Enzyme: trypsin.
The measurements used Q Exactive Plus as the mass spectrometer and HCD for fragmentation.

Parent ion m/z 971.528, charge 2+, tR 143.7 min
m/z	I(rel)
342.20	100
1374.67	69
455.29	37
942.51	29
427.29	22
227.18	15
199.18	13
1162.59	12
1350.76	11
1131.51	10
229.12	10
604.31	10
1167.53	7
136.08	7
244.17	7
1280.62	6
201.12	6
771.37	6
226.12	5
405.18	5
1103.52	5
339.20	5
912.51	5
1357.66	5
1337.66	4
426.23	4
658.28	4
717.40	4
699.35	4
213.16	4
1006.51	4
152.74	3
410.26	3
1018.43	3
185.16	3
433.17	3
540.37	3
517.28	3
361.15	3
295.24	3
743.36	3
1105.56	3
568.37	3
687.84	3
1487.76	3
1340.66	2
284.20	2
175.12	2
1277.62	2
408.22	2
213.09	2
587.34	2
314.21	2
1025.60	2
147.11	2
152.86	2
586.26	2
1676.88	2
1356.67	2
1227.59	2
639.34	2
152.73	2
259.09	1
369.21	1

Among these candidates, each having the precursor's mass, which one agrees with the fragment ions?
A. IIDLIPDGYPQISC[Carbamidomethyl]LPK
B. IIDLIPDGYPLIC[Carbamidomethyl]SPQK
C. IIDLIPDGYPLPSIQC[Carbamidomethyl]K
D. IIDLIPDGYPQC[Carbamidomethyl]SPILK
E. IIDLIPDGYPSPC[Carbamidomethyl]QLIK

Choose A, IIDLIPDGYPQISC[Carbamidomethyl]LPK. Matched b and y ions stand at 16 for A, 12 for B, 12 for C, 13 for D and 12 for E.

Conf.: 90%
Marked peaks:
147.11 → y_1
244.17 → y_2
517.28 → y_4
604.31 → y_5
717.40 → y_6
942.51 → y_8
1105.56 → y_9
1162.59 → y_10
1277.62 → y_11
1374.67 → y_12
687.84 → y_12++
1487.76 → y_13
227.18 → b_2
342.20 → b_3
455.29 → b_4
568.37 → b_5
1356.67 → y_12-H2O
1357.66 → y_12-NH3
199.18 → a_2
314.21 → a_3
427.29 → a_4
540.37 → a_5
201.12 → internal-IS
213.09 → internal-PD
226.12 → internal-PQ
229.12 → internal-ID
339.20 → internal-PQI
361.15 → internal-ISC[Carbamidomethyl]
426.23 → internal-PQIS
433.17 → internal-PDGY
658.28 → internal-PDGYPQ
699.35 → internal-PQISC[Carbamidomethyl]L
136.08 → Imm-Y